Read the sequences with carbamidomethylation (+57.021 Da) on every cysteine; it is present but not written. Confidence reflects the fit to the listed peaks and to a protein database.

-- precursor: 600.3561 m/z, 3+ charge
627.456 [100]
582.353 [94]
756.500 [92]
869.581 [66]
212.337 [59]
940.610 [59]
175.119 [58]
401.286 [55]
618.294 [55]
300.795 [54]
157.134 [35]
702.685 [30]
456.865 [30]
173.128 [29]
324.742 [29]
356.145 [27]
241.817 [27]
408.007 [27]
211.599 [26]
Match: NSVM(+15.99)AVLQALELLLIR
Probability correct: 0.90
PTMs: oxidation on M4
Chemical formula: C80H143N21O23S
Calculated monoisotopic mass: 1798.0386 Da
From protein: N-fatty-acyl-amino acid synthase/hydrolase PM20D1 (Pm20d1, A6IC31)
Residues: 160-175
Protein's organism: Rattus norvegicus
Stretches of unproven order: N1-V6, L7-Q8
Explained peaks:
175.119: y1
401.286: y3
627.456: y5
756.500: y6
869.581: y7
940.610: y8
618.294: b6

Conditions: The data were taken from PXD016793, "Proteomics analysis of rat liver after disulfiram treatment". Species sampled: Rattus norvegicus. The sample: strain: Sprague-Dawley; material: liver; treatment: none (standard diet alone); dose: 0 mg/kg body weight; medium: standard diet; time: 12 weeks. Digestion: trypsin. Acquisition: HCD on Q Exactive.